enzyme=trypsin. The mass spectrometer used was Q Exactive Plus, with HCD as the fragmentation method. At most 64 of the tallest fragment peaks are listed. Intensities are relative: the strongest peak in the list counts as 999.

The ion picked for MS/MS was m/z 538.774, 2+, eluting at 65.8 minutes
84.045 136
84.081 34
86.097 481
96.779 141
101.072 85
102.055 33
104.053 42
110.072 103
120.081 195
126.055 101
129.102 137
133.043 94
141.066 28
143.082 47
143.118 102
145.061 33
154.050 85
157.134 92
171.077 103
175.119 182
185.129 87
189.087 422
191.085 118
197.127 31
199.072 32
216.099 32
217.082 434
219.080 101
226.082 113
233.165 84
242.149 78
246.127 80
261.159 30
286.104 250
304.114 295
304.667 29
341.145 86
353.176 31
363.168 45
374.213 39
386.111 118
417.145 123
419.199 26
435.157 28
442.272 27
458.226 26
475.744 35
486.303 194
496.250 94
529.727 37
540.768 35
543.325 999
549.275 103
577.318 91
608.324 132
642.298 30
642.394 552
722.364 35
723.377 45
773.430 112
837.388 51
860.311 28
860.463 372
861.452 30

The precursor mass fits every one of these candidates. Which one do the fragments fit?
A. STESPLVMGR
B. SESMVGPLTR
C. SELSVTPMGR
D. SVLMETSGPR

The answer is B.

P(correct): 0.99
Assigned peaks: {"E-H2O immonium": 84.05, "L/I immonium": 86.10, "E immonium": 102.06, "M immonium": 104.05, "y1": 175.12, "a2": 189.09, "int SM-CO": 191.09, "b2-H2O": 199.07, "b2": 217.08, "int SM": 219.08, "b3-H2O": 286.10, "b3": 304.11, "b4-H2O": 417.15, "b4": 435.16, "y4": 486.30, "y5": 543.33, "y6": 642.39, "y7": 773.43, "y8": 860.46}